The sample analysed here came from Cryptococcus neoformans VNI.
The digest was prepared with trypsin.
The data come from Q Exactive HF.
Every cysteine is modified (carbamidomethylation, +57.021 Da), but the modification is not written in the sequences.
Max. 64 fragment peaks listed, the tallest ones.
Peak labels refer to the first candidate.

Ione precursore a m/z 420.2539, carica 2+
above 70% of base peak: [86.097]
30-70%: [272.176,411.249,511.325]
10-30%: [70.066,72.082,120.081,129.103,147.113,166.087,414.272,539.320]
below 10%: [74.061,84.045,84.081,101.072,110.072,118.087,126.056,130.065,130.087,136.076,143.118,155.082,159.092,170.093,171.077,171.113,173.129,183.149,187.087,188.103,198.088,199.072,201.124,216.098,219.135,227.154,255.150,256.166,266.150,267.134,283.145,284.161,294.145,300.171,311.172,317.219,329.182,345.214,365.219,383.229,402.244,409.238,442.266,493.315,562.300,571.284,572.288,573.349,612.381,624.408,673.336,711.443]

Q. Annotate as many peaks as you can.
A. 147.113 y1 | 317.219 y3 | 414.272 y4 | 511.325 y5 | 256.166 y5^2 | 624.408 y6 | 711.443 y7 | 216.098 b2 | 329.182 b3 | 129.103 y1-18 | 130.087 y1-17 | 198.088 b2-18 | 199.072 b2-17 | 311.172 b3-18 | 562.300 b6-18 | 101.072 a1 | 188.103 a2 | 411.249 precursor-18^2 | 143.118 internal GL-28 | 155.082 internal PG | 171.113 internal GL | 173.129 internal SL-28 | 201.124 internal SL | 365.219 internal LPPG | 70.066 immonium P | 84.045 immonium Q-17 | 84.081 immonium K-17 | 86.097 immonium L/I

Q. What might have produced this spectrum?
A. QSLPPGLK
Est. probability: 99%

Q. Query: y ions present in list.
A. y1, y3, y4, y5, y6 and y7.